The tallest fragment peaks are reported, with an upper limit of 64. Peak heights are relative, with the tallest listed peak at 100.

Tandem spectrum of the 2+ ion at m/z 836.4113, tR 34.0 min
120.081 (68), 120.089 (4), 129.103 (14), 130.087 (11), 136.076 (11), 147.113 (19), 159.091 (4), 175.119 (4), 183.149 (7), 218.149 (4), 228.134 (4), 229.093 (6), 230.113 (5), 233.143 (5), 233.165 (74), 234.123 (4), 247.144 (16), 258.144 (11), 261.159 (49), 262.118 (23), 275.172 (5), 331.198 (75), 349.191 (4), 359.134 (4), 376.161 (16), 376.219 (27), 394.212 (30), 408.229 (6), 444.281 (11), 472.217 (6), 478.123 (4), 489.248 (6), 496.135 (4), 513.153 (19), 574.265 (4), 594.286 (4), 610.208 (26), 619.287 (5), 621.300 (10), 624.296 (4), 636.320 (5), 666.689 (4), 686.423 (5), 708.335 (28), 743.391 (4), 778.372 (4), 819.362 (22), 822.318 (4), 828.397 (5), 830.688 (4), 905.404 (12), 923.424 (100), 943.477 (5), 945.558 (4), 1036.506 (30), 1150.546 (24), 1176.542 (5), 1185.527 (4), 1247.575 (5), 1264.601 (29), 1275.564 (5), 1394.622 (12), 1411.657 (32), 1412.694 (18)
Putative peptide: FIFNNLSQSNMTQK
Confidence: confident, 99%
PTMs: none
Precursor mass error: -0.4 ppm
Share of listed intensity explained: 68%
Measured neutral mass: 1670.808 Da
Peaks accounted for: [(120.081, "Imm-F"), (129.103, "y1-H2O"), (130.087, "y1-NH3"), (147.113, "y1"), (228.134, "internal NL"), (229.093, "internal NN"), (230.113, "internal TQ"), (233.165, "a2"), (234.123, "internal FN-CO"), (258.144, "y2-NH3"), (261.159, "b2"), (262.118, "internal FN"), (275.172, "y2"), (376.161, "internal FNN"), (376.219, "y3"), (408.229, "b3"), (489.248, "y4-H2O"), (619.287, "b5-NH3"), (621.300, "y5"), (624.296, "y11-NH3^2"), (636.320, "b5"), (708.335, "y6"), (819.362, "y7-NH3"), (905.404, "y8-H2O"), (923.424, "y8"), (1036.506, "y9"), (1150.546, "y10"), (1247.575, "y11-NH3"), (1264.601, "y11"), (1394.622, "y12-NH3"), (1411.657, "y12")]

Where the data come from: The sample material stems from Homo sapiens. Sample details: run type: fraction series; strain: Hep3B; material: cells; health: hepatocellular carcinoma; method: Q Exactive, data-dependent LC-MS/MS; fraction: fraction 20. The method of fragmentation was HCD.